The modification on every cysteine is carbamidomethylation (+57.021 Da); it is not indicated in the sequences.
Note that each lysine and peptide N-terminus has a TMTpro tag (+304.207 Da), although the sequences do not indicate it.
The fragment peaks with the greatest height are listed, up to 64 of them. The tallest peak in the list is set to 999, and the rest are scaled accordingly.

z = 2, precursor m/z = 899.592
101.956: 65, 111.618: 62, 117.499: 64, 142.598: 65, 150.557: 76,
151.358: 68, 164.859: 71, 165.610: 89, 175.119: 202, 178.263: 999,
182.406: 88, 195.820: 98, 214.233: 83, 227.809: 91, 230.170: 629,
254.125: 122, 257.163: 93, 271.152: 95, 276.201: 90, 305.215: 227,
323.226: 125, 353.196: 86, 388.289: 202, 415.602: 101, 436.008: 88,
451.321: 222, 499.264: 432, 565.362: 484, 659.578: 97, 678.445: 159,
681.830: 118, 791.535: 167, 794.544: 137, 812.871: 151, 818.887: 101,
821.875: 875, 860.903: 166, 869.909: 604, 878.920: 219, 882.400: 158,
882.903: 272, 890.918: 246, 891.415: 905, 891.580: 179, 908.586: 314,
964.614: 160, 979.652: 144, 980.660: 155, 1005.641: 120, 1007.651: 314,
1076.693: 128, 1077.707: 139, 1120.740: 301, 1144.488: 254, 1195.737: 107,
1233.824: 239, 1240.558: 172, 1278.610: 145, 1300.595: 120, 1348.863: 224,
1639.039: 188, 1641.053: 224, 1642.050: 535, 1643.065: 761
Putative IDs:
* GKNVLINK (99%)
Elemental formula: C63[13C]21H147N15[15N]6O20
Share of listed intensity explained: 18%
Bonds covered: 6 of 7
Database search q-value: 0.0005
Species: Mus musculus
Neutral mass: 1797.169 Da
Residues whose order the peaks leave open: G1-K2
Peaks accounted for:
| m/z | ion |
|---|---|
| 305.22 | cleaved tag |
| 451.32 | y1+ |
| 565.36 | y2+ |
| 678.45 | y3+ |
| 791.54 | y4+ |
| 794.54 | b2+ |
| 908.59 | b3+ |
| 1007.65 | b4+ |
| 1120.74 | b5+ |
| 1233.82 | b6+ |

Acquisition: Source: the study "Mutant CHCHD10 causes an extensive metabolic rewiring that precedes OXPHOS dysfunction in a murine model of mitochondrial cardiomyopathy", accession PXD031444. This sample is of Mus musculus origin. Digestion: trypsin. Measured on Orbitrap Fusion Lumos (HCD).